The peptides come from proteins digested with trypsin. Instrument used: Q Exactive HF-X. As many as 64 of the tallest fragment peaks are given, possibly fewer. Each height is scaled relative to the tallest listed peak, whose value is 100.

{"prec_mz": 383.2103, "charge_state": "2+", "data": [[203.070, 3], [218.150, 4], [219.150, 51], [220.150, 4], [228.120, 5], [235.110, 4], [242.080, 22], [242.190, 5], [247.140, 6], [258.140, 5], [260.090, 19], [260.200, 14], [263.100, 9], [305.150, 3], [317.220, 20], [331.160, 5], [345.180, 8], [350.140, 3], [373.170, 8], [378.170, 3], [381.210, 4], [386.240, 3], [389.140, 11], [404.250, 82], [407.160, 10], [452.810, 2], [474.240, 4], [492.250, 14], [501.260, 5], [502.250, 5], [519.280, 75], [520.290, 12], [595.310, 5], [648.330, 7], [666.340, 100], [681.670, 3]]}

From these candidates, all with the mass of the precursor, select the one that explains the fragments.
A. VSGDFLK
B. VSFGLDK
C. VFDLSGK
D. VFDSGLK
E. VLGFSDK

Candidate D: VFDSGLK. b and y ions matched: 2 for A, 1 for B, 4 for C, 6 for D and 1 for E.

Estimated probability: 0.99
Labelled peaks:
* 219.150 = a2
* 242.080 = int(DSG-H2O)
* 247.140 = b2
* 260.090 = int(DSG)
* 260.200 = y2
* 317.220 = y3
* 373.170 = int(DSGL)
* 386.240 = y4-H2O
* 404.250 = y4
* 407.160 = int(FDSG)
* 501.260 = y5-H2O
* 502.250 = y5-NH3
* 519.280 = y5
* 648.330 = y6-H2O
* 666.340 = y6